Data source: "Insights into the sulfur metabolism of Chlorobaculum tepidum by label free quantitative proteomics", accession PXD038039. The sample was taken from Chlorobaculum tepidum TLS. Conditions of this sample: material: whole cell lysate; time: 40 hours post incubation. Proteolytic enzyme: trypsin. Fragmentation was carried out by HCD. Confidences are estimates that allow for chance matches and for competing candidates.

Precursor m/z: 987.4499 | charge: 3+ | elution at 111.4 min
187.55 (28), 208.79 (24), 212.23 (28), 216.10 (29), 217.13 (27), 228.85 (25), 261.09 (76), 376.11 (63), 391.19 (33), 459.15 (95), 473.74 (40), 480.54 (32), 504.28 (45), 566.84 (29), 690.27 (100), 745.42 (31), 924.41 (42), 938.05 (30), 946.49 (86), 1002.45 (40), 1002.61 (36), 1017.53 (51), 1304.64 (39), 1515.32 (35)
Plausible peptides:
1) YN[Ammonia-loss]DTNVVIEGHTDNTGTEASNQILSER 40%
Measured neutral mass: 2959.328 Da
Assignments: int TN (216.10); b2 (261.09); b3 (376.11); y3 (391.19); b4-H2O (459.15); y4 (504.28); b6 (690.27); y6 (745.42); y8 (946.49); y9 (1017.53); y12 (1304.64)